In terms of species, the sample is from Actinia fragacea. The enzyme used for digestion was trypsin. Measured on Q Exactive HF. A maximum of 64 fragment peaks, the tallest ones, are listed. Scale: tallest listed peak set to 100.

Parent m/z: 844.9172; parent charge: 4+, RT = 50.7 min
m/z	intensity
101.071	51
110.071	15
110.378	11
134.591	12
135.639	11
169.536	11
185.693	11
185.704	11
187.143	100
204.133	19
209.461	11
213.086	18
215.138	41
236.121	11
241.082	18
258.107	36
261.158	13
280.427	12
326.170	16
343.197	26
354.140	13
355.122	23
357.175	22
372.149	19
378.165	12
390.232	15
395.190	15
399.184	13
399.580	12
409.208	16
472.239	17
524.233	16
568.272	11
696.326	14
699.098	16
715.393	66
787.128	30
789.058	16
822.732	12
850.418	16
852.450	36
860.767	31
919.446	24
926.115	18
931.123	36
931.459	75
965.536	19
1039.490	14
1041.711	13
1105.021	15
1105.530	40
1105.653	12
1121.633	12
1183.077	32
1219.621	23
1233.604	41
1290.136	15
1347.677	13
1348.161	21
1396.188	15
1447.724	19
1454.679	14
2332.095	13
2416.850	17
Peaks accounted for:
- y2 +GK, 204.133
- y4 +SV, 390.232
- y7 +PVE, 715.393
- y8 +H, 852.450
- y9 +I, 965.536
- y11 +GV, 1121.633
- y16(2+), 850.418
- y20(2+), 1105.021
- y22(2+) +GV, 1183.077
- y22(3+), 789.058
- y23(2+) +T, 1233.604
- y23(3+), 822.732
- y24(2+) +L, 1290.136
- y25(2+) +D, 1347.677
- y26(2+) +P, 1396.188
- y26(3+), 931.123
- b2 +TL, 215.138
- b3 +Q, 343.197
- b4 +E, 472.239
- b3-17, 326.170
- b5-18, 568.272
- a2, 187.143
- PD internal, 213.086
- QE internal, 258.107
- QEN-18 internal, 354.140
- QEN internal, 372.149
- immonium Q, 101.071
- immonium H, 110.071
- y26(3+)+i, 931.459
Peptide call: TLQENPDLTGVC[+57.0215]IVHC[+57.0215]ETSTGVIHPVESVGK
Est. probability: 99%
Modifications: carbamidomethylation on C12 and carbamidomethylation on C16
Formula: C143H234N40O50S2
Mass error: -1.2 ppm
Explained intensity: 58%
Bonds covered: 16 of 30
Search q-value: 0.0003
Precursor neutral mass: 3375.640 Da
Order not fixed by the main ion series: T1-L2, G10-V11, C12-H15, C16-T20, G21-V22, P25-E27, S28-V29, G30-K31